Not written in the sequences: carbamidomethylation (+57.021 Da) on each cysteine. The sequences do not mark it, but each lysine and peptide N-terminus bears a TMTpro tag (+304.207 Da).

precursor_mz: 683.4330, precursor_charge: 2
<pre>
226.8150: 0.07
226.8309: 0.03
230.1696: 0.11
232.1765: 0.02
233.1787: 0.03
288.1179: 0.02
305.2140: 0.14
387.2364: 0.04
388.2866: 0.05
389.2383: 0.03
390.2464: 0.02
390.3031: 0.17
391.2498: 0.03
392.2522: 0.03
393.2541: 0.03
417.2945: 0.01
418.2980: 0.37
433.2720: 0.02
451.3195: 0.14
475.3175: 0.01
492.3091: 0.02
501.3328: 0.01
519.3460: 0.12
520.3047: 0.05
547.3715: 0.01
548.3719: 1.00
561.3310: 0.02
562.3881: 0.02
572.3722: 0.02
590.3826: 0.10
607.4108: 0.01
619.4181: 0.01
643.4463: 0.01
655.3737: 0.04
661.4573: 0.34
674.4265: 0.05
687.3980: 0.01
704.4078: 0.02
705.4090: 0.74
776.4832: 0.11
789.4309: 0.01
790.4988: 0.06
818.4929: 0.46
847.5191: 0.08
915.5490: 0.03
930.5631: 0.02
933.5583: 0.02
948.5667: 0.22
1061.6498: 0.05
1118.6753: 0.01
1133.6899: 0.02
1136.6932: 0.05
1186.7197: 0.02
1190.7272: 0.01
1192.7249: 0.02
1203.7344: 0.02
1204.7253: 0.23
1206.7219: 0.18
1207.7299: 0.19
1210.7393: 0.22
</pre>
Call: ITADLPK (almost certain)
Modified residues: only the fixed ones | Chemical formula: C50[13C]14H110N10[15N]4O17 | Theoretical neutral mass: 1364.8524 Da | Cleavages seen: 6 of 6 | From protein: Glucose-1-phosphate thymidylyltransferase (rfbA, Q6MLY3) | Position in protein: 274-280 | Order not fixed by the main ion series: none
Peak annotations: 288.12 -> int(TAD) | 305.21 -> intact tag | 390.30 -> a1+ | 418.30 -> b1+ | 451.32 -> y1+ | 501.33 -> b2-H2O+ | 519.35 -> b2+ | 548.37 -> y2+ | 562.39 -> a3+ | 572.37 -> b3-H2O+ | 590.38 -> b3+ | 643.45 -> y3-H2O+ | 661.46 -> y3+ | 674.43 -> prec-H2O++ | 687.40 -> b4-H2O+ | 705.41 -> b4+ | 776.48 -> y4+ | 790.50 -> a5+ | 818.49 -> b5+ | 847.52 -> y5+ | 915.55 -> b6+ | 930.56 -> y6-H2O+ | 948.57 -> y6+

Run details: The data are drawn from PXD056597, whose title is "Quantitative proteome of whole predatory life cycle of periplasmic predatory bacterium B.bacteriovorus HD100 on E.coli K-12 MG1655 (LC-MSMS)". The sample was sourced from Bdellovibrio bacteriovorus HD100. The sample: strain: HD100 and K-12 MG1655; material: cell pellet; genotype: wild type; medium: Ca/HEPES buffer. Digestion protease: trypsin. Instrument for these spectra: Orbitrap Fusion Lumos.